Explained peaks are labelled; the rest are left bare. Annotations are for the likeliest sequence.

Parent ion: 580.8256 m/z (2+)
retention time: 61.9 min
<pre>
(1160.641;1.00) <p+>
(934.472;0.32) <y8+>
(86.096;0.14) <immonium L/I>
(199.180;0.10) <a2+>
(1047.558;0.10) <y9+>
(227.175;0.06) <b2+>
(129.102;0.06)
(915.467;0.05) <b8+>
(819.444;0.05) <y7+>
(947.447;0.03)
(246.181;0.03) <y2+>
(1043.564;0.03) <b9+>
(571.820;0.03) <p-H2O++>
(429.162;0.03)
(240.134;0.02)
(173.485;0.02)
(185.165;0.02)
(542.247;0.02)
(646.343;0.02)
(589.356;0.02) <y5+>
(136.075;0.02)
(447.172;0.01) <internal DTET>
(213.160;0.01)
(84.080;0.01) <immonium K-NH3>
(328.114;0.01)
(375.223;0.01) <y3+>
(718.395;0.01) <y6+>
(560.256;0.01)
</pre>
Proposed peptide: ILDTETLEKV 99%
Mods: none; Monoisotopic mass: 1159.6336 Da; Error: +2.6 ppm; Backbone bonds with an ion: 8 of 9; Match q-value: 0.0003; Species: Homo sapiens; Residues the ladder does not order: T6-L7

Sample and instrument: The sample was obtained from Homo sapiens. Prep note: protease digestion skipped. Instrument | Orbitrap Fusion.